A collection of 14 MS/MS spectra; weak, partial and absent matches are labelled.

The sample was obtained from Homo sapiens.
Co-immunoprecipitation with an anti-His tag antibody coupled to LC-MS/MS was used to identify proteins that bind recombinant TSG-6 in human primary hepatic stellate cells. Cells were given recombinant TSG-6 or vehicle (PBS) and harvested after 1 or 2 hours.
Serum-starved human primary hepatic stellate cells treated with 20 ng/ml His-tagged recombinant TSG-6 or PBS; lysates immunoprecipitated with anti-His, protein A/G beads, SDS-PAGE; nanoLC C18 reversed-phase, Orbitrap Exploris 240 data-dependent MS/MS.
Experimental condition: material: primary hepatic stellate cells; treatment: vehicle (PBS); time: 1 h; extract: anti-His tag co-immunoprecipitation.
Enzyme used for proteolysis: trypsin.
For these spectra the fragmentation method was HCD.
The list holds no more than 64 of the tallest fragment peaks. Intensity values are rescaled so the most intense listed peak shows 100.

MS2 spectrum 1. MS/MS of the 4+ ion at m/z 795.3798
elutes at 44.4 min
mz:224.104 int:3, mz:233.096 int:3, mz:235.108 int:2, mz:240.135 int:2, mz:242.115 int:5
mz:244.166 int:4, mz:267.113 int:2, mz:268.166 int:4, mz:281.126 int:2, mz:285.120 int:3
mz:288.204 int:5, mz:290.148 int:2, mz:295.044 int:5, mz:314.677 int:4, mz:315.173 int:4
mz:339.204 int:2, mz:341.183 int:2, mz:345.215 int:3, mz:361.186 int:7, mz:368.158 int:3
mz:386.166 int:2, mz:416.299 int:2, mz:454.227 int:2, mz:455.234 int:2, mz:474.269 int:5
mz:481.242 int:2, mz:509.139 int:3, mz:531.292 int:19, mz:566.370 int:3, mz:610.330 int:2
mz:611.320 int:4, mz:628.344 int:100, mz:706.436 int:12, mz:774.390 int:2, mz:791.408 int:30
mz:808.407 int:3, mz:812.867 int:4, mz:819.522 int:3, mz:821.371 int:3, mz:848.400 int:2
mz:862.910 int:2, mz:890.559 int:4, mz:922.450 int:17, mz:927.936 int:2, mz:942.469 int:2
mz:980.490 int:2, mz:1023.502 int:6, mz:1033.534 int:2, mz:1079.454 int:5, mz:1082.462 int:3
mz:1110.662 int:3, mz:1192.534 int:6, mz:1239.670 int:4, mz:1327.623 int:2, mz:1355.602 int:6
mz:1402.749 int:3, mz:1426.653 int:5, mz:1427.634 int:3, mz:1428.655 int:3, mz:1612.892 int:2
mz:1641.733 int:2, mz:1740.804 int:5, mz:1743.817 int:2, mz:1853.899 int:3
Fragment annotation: [(233.096, "TM internal"), (235.108, "YA internal"), (268.166, "PGI internal"), (290.148, "y2"), (314.677, "y6++"), (339.204, "PGIA internal"), (361.186, "y3"), (474.269, "y4"), (531.292, "y5"), (610.330, "y6-H2O"), (611.320, "y6-NH3"), (628.344, "y6"), (774.390, "y7-NH3"), (791.408, "y7"), (922.450, "y8"), (1023.502, "y9")]
Match: C[Propionamide]DIDIRKDLYANNVM[Oxidation]SGGTTMYPGIADR at M+2 (fair)

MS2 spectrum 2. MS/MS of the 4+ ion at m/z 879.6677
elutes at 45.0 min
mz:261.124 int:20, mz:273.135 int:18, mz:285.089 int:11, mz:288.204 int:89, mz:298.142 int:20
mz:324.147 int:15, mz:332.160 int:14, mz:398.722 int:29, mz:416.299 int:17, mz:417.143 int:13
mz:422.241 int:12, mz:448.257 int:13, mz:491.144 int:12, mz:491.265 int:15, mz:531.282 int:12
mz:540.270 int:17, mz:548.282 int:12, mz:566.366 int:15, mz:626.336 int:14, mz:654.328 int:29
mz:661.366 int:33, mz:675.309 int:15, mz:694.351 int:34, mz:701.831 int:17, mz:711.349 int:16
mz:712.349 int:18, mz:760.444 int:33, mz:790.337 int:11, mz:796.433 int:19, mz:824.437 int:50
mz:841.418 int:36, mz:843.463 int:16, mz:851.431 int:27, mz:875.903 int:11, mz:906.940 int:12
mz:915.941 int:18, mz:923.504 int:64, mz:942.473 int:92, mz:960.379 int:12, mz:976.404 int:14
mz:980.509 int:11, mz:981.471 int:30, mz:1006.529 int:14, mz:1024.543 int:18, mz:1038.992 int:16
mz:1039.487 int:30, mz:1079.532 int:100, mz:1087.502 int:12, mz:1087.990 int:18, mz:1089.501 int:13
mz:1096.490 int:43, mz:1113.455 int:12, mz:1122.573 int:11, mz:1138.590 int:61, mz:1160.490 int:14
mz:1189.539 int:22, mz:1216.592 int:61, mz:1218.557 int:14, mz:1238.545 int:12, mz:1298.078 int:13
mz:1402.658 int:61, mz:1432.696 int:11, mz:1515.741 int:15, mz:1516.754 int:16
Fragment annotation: [(261.124, "b2"), (288.204, "y2"), (324.147, "WH internal"), (417.143, "WDD internal"), (491.144, "DDME internal"), (531.282, "y4"), (540.270, "y8++"), (654.328, "b11-NH3++"), (694.351, "y5"), (701.831, "y10++"), (711.349, "b12-H2O++"), (841.418, "y6"), (851.431, "y12++"), (906.940, "y13-H2O++"), (915.941, "y13++"), (923.504, "b8"), (942.473, "y7"), (981.471, "y14++"), (1006.529, "b9-H2O"), (1024.543, "b9"), (1038.992, "y15++"), (1039.487, "y15++ 13C"), (1079.532, "y8"), (1087.502, "y16-H2O++"), (1087.990, "y16-NH3++"), (1096.490, "y16++"), (1138.590, "b10"), (1189.539, "y17++"), (1216.592, "y9"), (1402.658, "y10"), (1515.741, "y11"), (1516.754, "y11 13C")]
Match: YPIEHGIITNWDDMEK[Carboxymethyl]IWHHTFYNELR (fair)

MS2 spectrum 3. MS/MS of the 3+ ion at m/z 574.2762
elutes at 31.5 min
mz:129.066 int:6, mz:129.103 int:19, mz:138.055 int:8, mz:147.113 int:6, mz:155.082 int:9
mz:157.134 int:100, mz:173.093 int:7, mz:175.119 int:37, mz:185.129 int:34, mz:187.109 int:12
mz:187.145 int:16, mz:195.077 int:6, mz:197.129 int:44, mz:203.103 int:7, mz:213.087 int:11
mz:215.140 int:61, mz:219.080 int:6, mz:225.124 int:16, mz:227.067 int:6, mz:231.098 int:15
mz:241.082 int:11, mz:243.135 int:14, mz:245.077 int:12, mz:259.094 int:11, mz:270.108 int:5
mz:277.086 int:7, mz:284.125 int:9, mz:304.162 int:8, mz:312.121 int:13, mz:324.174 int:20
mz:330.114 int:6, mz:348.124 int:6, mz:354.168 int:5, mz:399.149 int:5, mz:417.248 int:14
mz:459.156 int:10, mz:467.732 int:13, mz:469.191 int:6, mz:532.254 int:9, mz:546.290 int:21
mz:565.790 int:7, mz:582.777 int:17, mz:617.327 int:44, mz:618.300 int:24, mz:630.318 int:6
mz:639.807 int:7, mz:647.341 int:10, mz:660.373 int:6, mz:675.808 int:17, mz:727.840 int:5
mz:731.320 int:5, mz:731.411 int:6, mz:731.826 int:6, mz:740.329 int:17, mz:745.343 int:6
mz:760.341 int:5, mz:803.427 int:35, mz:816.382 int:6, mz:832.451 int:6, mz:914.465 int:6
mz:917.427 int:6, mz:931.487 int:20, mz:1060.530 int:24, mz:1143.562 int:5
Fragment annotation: [(157.134, "a2"), (175.119, "y1"), (185.129, "b2"), (304.162, "y2"), (330.114, "EAM[Oxidation]-H2O internal"), (348.124, "EAM[Oxidation] internal"), (417.248, "y3"), (546.290, "y4"), (617.327, "y5"), (639.807, "y10++"), (760.341, "y12-NH3++"), (803.427, "y6"), (816.382, "y13-H2O++"), (914.465, "y7-NH3"), (931.487, "y7"), (1060.530, "y8"), (1143.562, "y9-CH4SO")]
Match: ALEEAM[Oxidation]EQK[Carboxymethyl]AELER (fair)

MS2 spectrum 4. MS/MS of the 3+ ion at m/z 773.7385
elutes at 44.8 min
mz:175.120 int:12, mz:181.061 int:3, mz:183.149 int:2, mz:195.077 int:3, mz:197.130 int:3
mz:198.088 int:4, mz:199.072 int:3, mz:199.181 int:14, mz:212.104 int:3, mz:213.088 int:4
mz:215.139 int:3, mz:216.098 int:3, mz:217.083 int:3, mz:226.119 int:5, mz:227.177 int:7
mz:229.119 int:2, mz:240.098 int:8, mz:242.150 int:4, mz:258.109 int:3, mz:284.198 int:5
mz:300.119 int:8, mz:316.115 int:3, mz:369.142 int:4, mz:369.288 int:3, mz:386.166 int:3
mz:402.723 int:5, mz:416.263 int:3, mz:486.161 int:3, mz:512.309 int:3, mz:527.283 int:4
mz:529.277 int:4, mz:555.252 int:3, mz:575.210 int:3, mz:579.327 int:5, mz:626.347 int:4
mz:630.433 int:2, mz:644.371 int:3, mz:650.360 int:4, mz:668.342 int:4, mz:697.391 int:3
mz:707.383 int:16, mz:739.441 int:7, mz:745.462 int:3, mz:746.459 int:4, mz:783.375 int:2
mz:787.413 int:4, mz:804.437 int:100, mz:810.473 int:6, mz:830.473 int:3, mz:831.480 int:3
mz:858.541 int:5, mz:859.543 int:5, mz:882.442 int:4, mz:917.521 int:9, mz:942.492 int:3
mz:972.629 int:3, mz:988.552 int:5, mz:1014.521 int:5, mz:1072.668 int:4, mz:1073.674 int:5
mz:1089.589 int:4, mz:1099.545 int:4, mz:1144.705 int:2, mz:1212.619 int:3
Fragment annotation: [(175.120, "y1"), (199.072, "SE-H2O internal"), (199.181, "a2"), (217.083, "SE internal"), (226.119, "PGA internal"), (227.177, "b2"), (229.119, "LD internal"), (284.198, "b3"), (402.723, "y7++"), (512.309, "b5"), (529.277, "PGAFK[Formyl] internal"), (579.327, "y4"), (650.360, "y5"), (707.383, "y6"), (739.441, "b7"), (787.413, "y7-NH3"), (804.437, "y7"), (810.473, "b8"), (917.521, "y8"), (988.552, "y9"), (1014.521, "b10")]
Match: IIGLDQVAGM[Oxidation]SETALPGAFK[Formyl]TR (good)

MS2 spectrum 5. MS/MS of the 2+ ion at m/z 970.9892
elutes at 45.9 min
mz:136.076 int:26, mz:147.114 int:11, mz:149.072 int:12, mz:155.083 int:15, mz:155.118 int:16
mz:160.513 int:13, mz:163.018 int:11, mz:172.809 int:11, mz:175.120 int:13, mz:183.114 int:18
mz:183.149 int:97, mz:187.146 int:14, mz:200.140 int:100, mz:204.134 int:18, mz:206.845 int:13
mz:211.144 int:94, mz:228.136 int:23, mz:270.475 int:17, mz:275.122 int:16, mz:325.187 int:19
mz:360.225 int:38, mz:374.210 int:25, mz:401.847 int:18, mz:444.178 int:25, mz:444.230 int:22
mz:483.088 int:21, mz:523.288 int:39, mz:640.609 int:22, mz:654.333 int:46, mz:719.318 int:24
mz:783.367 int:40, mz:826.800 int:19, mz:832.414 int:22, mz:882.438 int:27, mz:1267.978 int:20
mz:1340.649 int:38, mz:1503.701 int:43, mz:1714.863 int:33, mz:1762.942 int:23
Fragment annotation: [(136.076, "Imm-Y"), (147.114, "y1"), (183.149, "LP-CO internal"), (200.140, "a2"), (204.134, "y2"), (211.144, "LP internal"), (228.136, "b2"), (325.187, "b3"), (360.225, "y3"), (374.210, "PIY internal"), (523.288, "y4"), (654.333, "y5"), (783.367, "y6"), (882.438, "y7"), (1340.649, "y11"), (1503.701, "y12")]
Match: NLPIYSEEIVEMYK[Formyl]GK (good)

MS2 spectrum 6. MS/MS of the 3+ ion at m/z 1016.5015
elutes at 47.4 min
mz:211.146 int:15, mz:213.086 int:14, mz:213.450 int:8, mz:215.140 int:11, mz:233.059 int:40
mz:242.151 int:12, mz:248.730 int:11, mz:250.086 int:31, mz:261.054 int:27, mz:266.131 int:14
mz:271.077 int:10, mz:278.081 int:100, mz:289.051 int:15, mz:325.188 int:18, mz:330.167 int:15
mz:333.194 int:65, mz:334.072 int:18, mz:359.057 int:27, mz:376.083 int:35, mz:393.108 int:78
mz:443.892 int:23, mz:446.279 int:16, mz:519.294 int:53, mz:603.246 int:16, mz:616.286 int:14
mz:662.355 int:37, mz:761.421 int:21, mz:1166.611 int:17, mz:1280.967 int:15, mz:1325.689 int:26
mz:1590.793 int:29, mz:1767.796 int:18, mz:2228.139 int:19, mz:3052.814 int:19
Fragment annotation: [(211.146, "PL internal"), (213.086, "DP internal"), (215.140, "TL internal"), (250.086, "a2"), (261.054, "b2-NH3"), (278.081, "b2"), (325.188, "PLN internal"), (330.167, "SEL internal"), (333.194, "y2"), (376.083, "b3-NH3"), (393.108, "b3"), (446.279, "y3"), (603.246, "b5"), (662.355, "y5"), (761.421, "y6"), (1325.689, "y11"), (1590.793, "y13")]
Match: NM[Dioxidation]DPLNDNIATLLHQSSDKFVSELWK (tentative)

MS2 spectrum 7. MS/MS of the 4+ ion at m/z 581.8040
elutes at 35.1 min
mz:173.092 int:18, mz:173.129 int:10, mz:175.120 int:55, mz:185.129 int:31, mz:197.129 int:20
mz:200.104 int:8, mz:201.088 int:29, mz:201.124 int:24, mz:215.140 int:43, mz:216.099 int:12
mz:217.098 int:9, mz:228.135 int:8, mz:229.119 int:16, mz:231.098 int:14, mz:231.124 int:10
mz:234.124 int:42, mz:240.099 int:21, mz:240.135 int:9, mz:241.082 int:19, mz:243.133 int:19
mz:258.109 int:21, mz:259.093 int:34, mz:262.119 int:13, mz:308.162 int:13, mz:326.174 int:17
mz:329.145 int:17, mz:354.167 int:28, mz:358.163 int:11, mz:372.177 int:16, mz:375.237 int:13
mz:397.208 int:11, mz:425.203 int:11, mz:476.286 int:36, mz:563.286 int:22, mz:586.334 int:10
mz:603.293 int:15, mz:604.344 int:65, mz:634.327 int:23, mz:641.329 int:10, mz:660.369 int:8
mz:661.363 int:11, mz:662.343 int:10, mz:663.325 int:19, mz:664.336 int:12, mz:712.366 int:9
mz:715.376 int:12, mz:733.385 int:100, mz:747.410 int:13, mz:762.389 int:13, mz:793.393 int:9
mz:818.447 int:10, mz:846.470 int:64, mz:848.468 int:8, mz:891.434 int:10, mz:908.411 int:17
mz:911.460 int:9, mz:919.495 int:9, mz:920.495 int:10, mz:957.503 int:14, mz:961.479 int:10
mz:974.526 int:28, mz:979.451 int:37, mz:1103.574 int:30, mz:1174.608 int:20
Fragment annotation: [(175.120, "y1"), (240.135, "b2-NH3"), (329.145, "AEQ internal"), (354.167, "EEL-H2O internal"), (358.163, "VEE internal"), (372.177, "EEL internal"), (375.237, "y2"), (476.286, "y3"), (586.334, "y4-H2O"), (604.344, "y4"), (662.343, "b6-H2O"), (663.325, "b6-NH3"), (715.376, "y5-H2O"), (733.385, "y5"), (762.389, "b7-NH3"), (846.470, "y6"), (891.434, "b8-NH3"), (957.503, "y7-NH3"), (974.526, "y7"), (1103.574, "y8"), (1174.608, "y9")]
Match: QKHSQAVEELAEQLEQTK[Lactyl]R (fair)

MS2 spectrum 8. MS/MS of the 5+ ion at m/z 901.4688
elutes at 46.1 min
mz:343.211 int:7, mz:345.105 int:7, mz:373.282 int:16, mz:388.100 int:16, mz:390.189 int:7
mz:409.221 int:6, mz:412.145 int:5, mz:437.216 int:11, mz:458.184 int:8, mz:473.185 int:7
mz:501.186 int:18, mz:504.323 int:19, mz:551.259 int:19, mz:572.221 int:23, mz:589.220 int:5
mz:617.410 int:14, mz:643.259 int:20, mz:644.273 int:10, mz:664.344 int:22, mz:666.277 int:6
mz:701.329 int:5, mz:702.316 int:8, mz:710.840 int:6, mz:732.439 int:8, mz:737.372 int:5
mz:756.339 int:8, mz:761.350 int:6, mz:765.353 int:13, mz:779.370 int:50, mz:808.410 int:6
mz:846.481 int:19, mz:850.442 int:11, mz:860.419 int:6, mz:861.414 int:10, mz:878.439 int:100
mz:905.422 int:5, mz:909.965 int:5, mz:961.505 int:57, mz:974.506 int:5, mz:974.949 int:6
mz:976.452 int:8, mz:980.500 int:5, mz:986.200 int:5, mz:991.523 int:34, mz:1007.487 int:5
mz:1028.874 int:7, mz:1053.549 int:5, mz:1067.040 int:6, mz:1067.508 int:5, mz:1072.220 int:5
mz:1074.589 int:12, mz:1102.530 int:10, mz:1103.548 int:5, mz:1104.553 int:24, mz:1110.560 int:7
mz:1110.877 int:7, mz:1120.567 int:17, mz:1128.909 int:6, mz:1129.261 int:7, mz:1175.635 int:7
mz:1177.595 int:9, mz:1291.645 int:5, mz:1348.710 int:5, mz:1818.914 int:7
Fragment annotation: -
Match: no reliable match

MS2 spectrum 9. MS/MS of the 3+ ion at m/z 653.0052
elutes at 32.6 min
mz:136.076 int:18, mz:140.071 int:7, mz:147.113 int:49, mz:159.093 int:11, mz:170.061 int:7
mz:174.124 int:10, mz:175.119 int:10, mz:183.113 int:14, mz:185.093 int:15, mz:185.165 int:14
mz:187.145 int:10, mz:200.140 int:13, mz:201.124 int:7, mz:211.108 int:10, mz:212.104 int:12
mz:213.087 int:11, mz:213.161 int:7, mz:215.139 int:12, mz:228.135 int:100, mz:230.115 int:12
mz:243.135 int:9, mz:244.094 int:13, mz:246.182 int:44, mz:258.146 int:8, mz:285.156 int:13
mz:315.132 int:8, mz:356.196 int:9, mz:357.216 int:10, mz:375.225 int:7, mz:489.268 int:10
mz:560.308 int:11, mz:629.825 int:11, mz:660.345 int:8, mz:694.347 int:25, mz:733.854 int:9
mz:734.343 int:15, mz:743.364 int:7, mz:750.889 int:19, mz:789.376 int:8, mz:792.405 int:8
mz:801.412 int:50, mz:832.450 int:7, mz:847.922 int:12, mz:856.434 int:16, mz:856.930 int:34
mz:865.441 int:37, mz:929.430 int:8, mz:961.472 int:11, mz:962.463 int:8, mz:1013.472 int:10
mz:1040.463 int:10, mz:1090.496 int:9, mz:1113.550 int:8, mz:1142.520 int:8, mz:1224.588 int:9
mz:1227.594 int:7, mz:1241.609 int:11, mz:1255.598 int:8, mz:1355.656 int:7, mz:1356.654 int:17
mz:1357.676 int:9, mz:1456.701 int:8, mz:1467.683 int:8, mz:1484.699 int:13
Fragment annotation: [(147.113, "y1"), (187.145, "TL-CO internal"), (200.140, "a2"), (211.108, "b2-NH3"), (212.104, "QT-H2O internal"), (215.139, "TL internal"), (228.135, "b2"), (230.115, "QT internal"), (243.135, "LE internal"), (244.094, "EN internal"), (246.182, "y2"), (285.156, "K[Formyl]Q internal"), (315.132, "ANE internal"), (356.196, "b3"), (357.216, "y3-H2O"), (375.225, "y3"), (489.268, "y4"), (560.308, "y5"), (629.825, "y11++"), (694.347, "y12++"), (750.889, "y13++"), (792.405, "y14-H2O++"), (801.412, "y14++"), (856.434, "y15-H2O++"), (856.930, "y15-NH3++"), (865.441, "y15++"), (1241.609, "y11-NH3")]
Match: AK[Formyl]QTLENERGELANEVK (fair); or [Formyl]-AKQTLENERGELANEVK (speculative)

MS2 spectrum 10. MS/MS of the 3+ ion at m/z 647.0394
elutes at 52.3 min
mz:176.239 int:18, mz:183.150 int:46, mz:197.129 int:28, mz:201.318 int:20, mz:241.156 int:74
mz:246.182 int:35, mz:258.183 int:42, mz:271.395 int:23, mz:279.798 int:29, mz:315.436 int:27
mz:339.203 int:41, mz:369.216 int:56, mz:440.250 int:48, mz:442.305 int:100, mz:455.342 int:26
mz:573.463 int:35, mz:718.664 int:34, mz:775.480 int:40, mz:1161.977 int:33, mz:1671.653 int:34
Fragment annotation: [(197.129, "VP internal"), (241.156, "b2"), (246.182, "y2"), (339.203, "PIQ internal"), (369.216, "b3"), (440.250, "b4"), (442.305, "y4"), (775.480, "y7")]
Match: [Formyl]-VLQALGSEPIQYAVPVVK (tentative)

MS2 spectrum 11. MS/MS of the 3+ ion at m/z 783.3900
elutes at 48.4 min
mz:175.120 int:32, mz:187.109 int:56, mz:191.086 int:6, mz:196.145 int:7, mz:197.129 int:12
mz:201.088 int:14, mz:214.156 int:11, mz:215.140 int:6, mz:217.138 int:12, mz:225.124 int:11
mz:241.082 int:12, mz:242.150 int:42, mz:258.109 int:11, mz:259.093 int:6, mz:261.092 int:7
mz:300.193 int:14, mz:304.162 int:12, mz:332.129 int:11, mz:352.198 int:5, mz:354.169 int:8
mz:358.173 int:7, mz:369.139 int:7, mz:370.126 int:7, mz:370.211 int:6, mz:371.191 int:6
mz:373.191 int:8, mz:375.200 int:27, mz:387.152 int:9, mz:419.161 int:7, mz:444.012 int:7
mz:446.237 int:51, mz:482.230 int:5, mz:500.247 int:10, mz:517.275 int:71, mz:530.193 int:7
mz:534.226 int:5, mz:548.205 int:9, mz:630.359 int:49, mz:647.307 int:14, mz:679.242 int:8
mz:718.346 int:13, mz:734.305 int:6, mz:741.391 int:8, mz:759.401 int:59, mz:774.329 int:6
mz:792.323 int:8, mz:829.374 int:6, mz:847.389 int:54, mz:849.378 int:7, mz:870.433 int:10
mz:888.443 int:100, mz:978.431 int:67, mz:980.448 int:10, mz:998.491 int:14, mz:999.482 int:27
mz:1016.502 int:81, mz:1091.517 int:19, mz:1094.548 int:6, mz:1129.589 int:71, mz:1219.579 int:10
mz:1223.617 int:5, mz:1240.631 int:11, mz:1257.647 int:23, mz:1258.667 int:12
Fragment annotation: [(175.120, "y1"), (201.088, "EA internal"), (214.156, "IQ-CO internal"), (241.082, "EE-H2O internal"), (242.150, "IQ internal"), (258.109, "QE internal"), (259.093, "EE internal"), (261.092, "ME internal"), (300.193, "b2"), (304.162, "y2"), (332.129, "MEA internal"), (358.173, "y3-NH3"), (369.139, "QEE-H2O internal"), (370.211, "QLQ internal"), (371.191, "LQE internal"), (373.191, "MIQ internal"), (375.200, "y3"), (387.152, "QEE internal"), (419.161, "SMEA internal"), (446.237, "y4"), (517.275, "y5"), (534.226, "K[Carboxymethyl]SME internal"), (630.359, "y6"), (647.307, "b5"), (718.346, "b6"), (741.391, "y7-H2O"), (759.401, "y7"), (829.374, "b7-H2O"), (847.389, "b7"), (870.433, "y8-H2O"), (888.443, "y8"), (978.431, "b8"), (998.491, "y9-H2O"), (999.482, "y9-NH3"), (1016.502, "y9"), (1091.517, "b9"), (1129.589, "y10"), (1219.579, "b10"), (1240.631, "y11-NH3"), (1257.647, "y11")]
Match: LK[Carboxymethyl]SMEAEMIQLQEELAAAER (fair)

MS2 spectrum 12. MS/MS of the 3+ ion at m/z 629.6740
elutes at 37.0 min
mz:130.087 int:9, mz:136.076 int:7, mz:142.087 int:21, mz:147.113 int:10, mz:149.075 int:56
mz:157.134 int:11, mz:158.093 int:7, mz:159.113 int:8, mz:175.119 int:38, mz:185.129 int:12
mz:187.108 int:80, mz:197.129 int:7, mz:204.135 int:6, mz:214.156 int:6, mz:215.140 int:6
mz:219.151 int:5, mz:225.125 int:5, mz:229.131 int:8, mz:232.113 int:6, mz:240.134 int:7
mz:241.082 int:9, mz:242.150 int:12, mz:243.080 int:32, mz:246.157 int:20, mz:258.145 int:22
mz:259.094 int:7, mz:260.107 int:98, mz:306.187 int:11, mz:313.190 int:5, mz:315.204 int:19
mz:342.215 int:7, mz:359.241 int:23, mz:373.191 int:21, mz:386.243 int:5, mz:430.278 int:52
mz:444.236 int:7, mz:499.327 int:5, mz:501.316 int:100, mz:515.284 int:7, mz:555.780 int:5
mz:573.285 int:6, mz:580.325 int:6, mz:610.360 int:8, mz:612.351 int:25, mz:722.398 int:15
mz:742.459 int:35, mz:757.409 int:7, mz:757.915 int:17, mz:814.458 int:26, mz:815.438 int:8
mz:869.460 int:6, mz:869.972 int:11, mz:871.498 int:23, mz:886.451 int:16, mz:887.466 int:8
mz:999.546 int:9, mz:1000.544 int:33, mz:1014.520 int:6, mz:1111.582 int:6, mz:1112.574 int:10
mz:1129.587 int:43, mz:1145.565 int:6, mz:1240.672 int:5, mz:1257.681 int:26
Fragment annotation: [(157.134, "LA-CO internal"), (158.093, "y1-NH3"), (175.119, "y1"), (185.129, "LA internal"), (214.156, "QL-CO internal"), (229.131, "y2-NH3"), (232.113, "a2"), (241.082, "EE-H2O internal"), (242.150, "QL internal"), (243.080, "b2-NH3"), (246.157, "y2"), (258.145, "AK[Carboxymethyl] internal"), (259.094, "EE internal"), (260.107, "b2"), (313.190, "QLA internal"), (315.204, "K[Carboxymethyl]K internal"), (342.215, "y3-NH3"), (359.241, "y3"), (373.191, "b3"), (386.243, "AK[Carboxymethyl]K internal"), (430.278, "y4"), (499.327, "LAK[Carboxymethyl]K internal"), (501.316, "y5"), (515.284, "AK[Carboxymethyl]KE internal"), (573.285, "b9++"), (612.351, "y6-NH3"), (722.398, "y12++"), (742.459, "y7"), (757.915, "y13++"), (814.458, "y14++"), (869.460, "b7-H2O"), (869.972, "y15-NH3++"), (871.498, "y8"), (887.466, "b7"), (1000.544, "y9"), (1111.582, "y10-H2O"), (1129.587, "y10"), (1257.681, "y11")]
Match: MQLAK[Carboxymethyl]KEEELQAALAR (fair)

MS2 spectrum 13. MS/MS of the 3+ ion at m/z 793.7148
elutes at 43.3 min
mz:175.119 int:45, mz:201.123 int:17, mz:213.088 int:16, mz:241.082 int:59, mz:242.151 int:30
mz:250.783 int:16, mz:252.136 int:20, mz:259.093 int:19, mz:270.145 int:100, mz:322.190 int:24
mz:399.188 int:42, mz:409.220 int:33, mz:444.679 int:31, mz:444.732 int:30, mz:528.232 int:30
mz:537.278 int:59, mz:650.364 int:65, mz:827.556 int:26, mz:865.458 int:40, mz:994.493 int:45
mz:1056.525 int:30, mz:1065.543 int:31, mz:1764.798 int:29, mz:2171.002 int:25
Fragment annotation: [(175.119, "y1"), (241.082, "EE-H2O internal"), (242.151, "a2"), (252.136, "b2-H2O"), (259.093, "EE internal"), (270.145, "b2"), (322.190, "y2"), (399.188, "b3"), (409.220, "y3"), (528.232, "b4"), (537.278, "y4"), (650.364, "y5"), (865.458, "y7"), (994.493, "y8"), (1056.525, "b8"), (1065.543, "y9")]
Match: [Formyl]-LQEEMLQREEAENTLQSFR (good)

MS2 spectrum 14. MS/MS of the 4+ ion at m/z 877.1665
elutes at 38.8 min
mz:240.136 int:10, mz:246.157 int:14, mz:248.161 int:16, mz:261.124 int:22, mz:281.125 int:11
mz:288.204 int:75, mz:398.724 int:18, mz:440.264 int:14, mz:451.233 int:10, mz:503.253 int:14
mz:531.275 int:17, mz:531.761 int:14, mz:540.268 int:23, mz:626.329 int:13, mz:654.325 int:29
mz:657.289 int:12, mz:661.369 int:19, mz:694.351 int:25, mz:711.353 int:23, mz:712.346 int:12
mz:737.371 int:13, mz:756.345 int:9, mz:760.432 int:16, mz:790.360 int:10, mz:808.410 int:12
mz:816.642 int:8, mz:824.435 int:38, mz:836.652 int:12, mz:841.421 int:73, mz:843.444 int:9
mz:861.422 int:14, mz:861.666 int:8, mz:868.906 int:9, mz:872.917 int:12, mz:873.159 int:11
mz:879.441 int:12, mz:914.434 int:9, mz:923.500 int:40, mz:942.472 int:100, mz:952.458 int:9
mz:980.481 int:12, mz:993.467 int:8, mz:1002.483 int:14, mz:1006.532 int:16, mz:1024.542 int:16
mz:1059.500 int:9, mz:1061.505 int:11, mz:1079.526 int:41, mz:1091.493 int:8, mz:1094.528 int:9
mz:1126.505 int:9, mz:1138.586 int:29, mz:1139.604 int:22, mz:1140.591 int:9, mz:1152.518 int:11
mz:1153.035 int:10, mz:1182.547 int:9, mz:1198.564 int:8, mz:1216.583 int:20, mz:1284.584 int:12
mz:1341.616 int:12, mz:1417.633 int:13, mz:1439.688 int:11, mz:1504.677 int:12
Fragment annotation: [(261.124, "b2"), (288.204, "y2"), (503.253, "b4"), (531.761, "y8-NH3++"), (540.268, "y8++"), (654.325, "b11-NH3++"), (694.351, "y5"), (711.353, "b12-H2O++"), (841.421, "y6"), (872.917, "precursor-NH3++++"), (923.500, "b8"), (942.472, "y7"), (1006.532, "b9-H2O"), (1024.542, "b9"), (1061.505, "y8-H2O"), (1079.526, "y8"), (1091.493, "y16++"), (1138.586, "b10"), (1198.564, "y9-H2O"), (1216.583, "y9"), (1417.633, "y10-NH3"), (1439.688, "b12")]
Match: YPIEHGIITNWDDM[Oxidation]EKIW[Dioxidation]HHTFYNELR (good)